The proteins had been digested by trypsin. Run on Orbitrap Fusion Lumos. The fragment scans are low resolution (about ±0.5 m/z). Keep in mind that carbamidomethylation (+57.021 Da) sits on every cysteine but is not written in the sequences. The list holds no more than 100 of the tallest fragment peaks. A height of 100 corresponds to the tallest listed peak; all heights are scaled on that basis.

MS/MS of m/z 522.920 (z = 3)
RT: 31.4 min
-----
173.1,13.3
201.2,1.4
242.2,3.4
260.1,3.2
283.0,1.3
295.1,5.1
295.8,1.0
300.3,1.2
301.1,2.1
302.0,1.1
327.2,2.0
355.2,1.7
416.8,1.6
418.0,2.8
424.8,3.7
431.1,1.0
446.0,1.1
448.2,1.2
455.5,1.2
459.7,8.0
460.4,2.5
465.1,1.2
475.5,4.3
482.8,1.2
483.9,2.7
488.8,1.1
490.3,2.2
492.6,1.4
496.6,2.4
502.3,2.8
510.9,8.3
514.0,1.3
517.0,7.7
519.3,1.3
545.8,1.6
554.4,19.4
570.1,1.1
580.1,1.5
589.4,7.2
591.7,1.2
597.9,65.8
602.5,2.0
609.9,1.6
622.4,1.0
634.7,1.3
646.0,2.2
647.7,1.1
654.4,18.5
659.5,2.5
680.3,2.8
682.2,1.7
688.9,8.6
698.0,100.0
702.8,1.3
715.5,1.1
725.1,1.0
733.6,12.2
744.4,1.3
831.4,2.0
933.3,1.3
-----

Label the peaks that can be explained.
b2	173.1
b3-H2O	242.2
b3	260.1
y5²⁺	295.1
y8²⁺	424.8
b5	460.4
y9²⁺	475.5
y10²⁺	510.9
prec-H2O³⁺	517.0
y11²⁺	554.4
y5	589.4
y12²⁺	597.9
y13²⁺	654.4
y14-H2O²⁺	688.9
y14²⁺	698.0
y15²⁺	733.6

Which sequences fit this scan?
TASLSSATSGDGNRSR
Certainty: 99%
Alternatives: none